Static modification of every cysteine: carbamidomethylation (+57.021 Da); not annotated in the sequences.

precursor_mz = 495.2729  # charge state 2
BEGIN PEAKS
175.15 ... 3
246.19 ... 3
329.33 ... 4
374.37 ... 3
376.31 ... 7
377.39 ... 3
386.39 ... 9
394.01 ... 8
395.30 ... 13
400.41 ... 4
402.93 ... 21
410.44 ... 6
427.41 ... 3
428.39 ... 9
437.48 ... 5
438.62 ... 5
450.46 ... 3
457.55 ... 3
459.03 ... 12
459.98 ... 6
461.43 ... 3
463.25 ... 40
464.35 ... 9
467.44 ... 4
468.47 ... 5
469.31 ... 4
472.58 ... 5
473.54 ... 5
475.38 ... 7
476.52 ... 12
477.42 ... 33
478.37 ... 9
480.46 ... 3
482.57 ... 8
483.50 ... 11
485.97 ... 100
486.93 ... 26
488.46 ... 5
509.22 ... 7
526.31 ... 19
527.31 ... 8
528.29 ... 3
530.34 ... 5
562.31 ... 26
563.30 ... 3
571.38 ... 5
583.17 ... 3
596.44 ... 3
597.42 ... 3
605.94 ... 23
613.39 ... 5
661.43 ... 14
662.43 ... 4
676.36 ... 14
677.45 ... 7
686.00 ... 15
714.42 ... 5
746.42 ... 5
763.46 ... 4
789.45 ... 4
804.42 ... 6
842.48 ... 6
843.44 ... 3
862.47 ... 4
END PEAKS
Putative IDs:
  LSQVSTQAR: firm, 99%
Modifications: none; Elemental formula: C40H72N14O15; Share of listed intensity explained: 33%; Order not shown by the fragments: L1-S2
Assignments: prec-H2O²⁺ at 485.97 | y5 at 562.31 | y6 at 661.43 | y7²⁺ at 395.30 | b4 at 428.39 | y7-H2O²⁺ at 386.39 | y4 at 475.38 | b4-H2O at 410.44 | y7 at 789.45 | b3 at 329.33 | y6 M+1 at 662.43 | y2 at 246.19 | y5 M+1 at 563.30 | y3 at 374.37 | y1 at 175.15

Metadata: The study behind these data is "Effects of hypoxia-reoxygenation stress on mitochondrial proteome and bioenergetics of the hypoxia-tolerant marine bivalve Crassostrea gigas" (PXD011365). Sample from Magallana gigas. The sample: material: gill mitochondria; extract: phosphoprotein-enriched mitochondrial proteins. Cleaved with trypsin. Fragment masses are of low resolution, good to about 0.5 m/z.